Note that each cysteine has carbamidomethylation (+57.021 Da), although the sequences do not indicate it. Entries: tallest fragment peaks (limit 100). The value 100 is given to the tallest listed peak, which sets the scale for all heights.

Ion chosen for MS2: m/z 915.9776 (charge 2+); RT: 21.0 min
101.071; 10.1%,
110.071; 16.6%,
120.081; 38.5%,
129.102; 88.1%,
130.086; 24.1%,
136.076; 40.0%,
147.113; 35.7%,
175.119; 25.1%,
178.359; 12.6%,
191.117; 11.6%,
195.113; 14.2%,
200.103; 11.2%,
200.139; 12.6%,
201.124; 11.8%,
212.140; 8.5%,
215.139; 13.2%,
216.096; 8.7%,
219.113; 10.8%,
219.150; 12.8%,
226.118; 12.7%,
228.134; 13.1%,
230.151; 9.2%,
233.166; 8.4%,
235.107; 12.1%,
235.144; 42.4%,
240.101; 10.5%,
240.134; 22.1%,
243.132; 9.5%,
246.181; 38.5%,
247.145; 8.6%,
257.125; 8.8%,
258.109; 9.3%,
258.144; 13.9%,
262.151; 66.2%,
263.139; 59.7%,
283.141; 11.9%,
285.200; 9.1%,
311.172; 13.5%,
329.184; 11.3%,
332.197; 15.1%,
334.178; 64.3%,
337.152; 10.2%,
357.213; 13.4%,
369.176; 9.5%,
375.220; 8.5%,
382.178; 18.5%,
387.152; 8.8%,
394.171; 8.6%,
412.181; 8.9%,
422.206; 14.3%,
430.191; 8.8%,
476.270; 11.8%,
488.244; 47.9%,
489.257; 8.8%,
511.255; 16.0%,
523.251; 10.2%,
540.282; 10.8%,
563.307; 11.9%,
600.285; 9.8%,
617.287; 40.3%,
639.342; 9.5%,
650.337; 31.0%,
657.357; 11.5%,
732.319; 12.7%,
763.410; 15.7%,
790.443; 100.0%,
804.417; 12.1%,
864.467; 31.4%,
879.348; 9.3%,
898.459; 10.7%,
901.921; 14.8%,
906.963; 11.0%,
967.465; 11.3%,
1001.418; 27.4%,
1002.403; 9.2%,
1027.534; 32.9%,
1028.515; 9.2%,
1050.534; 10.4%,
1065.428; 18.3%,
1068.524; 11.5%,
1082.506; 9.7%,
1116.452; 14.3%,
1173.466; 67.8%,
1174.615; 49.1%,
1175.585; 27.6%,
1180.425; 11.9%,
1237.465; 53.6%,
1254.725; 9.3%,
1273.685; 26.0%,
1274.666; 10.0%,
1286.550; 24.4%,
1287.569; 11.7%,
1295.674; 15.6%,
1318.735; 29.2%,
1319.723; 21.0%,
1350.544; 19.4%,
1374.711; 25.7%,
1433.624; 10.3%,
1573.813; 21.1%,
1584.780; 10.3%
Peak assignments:
imm(Q)	101.07
imm(F)	120.08
y1-H2O	129.10
y1-NH3	130.09
imm(Y)	136.08
y1	147.11
a2	230.15
b2-H2O	240.13
y2	246.18
b2	258.14
b3-H2O	311.17
b3	329.18
y3-H2O	357.21
y3	375.22
int. EAQT	430.19
y4	476.27
int. TVFY	511.26
b5-H2O	540.28
y5	563.31
b6-H2O	639.34
y6	650.34
b6	657.36
y7	763.41
b7	804.42
y8	864.47
precursor-H2O 2+	906.96
y9	1027.53
b9-H2O	1050.53
b9	1068.52
y10	1174.62
y11	1273.69
y12	1374.71
y14	1573.81
Top candidate: KEAQTVFYTLSSTEVK (99%)
Elemental formula: C82H131N19O28
Precursor mass error: -0.2 ppm
Explained intensity: 36%
Bonds covered: 14 of 15
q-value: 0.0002
Protein match: Transcriptional activator HlyU (hlyU, P52695)
Location: 78-93
Observed mass: 1829.941 Da

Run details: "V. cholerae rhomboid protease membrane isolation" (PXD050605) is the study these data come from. The material is from Vibrio cholerae O1 biovar El Tor str. N16961. Conditions of this sample: strain: N16961; material: membrane fraction; fraction: gel band 10. Proteolysis was carried out with trypsin. Acquired on Orbitrap Fusion Lumos.